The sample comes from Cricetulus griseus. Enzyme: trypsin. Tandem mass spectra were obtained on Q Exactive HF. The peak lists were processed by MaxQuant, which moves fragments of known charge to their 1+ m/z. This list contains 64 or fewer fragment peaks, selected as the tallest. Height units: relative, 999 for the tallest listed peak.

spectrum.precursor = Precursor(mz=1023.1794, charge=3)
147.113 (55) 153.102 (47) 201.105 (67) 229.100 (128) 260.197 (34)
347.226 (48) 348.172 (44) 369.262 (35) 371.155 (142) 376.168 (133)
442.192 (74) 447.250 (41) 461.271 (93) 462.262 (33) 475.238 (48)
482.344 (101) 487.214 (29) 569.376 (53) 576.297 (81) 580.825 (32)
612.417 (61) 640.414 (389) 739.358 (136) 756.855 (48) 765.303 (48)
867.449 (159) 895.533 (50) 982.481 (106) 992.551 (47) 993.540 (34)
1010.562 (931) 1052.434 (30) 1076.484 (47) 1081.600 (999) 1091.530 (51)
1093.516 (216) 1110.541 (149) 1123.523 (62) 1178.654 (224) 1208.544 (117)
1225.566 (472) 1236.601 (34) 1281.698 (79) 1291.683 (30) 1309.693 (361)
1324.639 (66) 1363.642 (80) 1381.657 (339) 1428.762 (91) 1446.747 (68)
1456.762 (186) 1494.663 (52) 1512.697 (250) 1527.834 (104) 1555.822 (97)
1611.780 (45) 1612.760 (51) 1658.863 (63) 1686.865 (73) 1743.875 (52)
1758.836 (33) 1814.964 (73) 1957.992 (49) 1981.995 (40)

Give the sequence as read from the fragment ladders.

The precursor ion at m/z 1023.1794 carries charge 3+, so its neutral mass is 3066.516 Da.

Reading from the C-terminal end, the y series starts at water plus a proton (19.018):
y1 147.113: +128.095 = K
y2 260.197: +113.084 = L/I
y3 347.226: +87.029 = S
y4 461.271: +114.045 = N
y5 576.297: +115.026 = D
y6 739.358: +163.061 = Y
y7 867.449: +128.091 = K
y8 982.481: +115.032 = D
y9 1110.541: +128.060 = Q
y10 1225.566: +115.025 = possibly D
y11 1324.639: +99.073 = V
y12 1381.657: +57.018 = G
y13 1512.697: +131.040 = M
y14 1611.780: +99.083 = V
y15 1758.836: +147.056 = F
Final y -> MH+: 1308.69 = a stretch that the mass alone does not identify

b-ion series, N-terminus onward, starting at 1.007 (a proton):
b ion 369.262: +368.255 = a stretch that the mass alone does not identify
b ion 482.344: +113.082 = L/I
b ion 569.376: +87.032 = S
b ion 640.414: +71.038 = A
b ion 895.533: +255.119 = a stretch that the mass alone does not identify
b ion 1010.562: +115.029 = D
b ion 1081.600: +71.038 = A
b ion 1178.654: +97.054 = P
b ion 1309.693: +131.039 = M
b ion 1456.762: +147.069 = F
b ion 1555.822: +99.060 = V
b ion 1686.865: +131.043 = M
b ion 1743.875: +57.010 = G

Together the steps give <368.255>LSA<255.119>DAPMFVMGV<115.025>QDKYDNSLK, with each open stretch written as its mass. I and L are not distinguished.

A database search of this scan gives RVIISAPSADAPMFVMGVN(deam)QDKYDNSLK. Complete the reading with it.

368.255 = RVI (calculated 368.254)
255.119 = PSA (calculated 255.122)
115.025 = N(deam) (calculated 115.027)
The peptide's calculated mass is 3066.515 Da.

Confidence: 0.99
Ions assigned: y1 (147.113) | internal PM-CO (201.105) | internal PM (229.100) | y2 (260.197) | y3 (347.226) | b3 (369.262) | internal PSAD (371.155) | internal PMF (376.168) | internal PSADA (442.192) | y4 (461.271) | internal PMFV (475.238) | b4 (482.344) | internal N(deam)QDK (487.214) | b5 (569.376) | y5 (576.297) | b12-H2O(2+) (580.825) | a6 (612.417) | b6 (640.414) | y6 (739.358) | y13(2+) (756.855) | y7 (867.449) | b9 (895.533) | y8 (982.481) | b10-H2O (992.551) | b10-NH3 (993.540) | b10 (1010.562) | b11 (1081.600) | y9-NH3 (1093.516) | y9 (1110.541) | b12 (1178.654) | y10-NH3 (1208.544) | y10 (1225.566) | a13 (1281.698) | b13-H2O (1291.683) | b13 (1309.693) | y11 (1324.639) | y12-H2O (1363.642) | y12 (1381.657) | a14 (1428.762) | b14 (1456.762) | y13 (1512.697) | a15 (1527.834) | b15 (1555.822) | y14 (1611.780) | a16 (1658.863) | b16 (1686.865) | b17 (1743.875) | y15 (1758.836) | b19 (1957.992)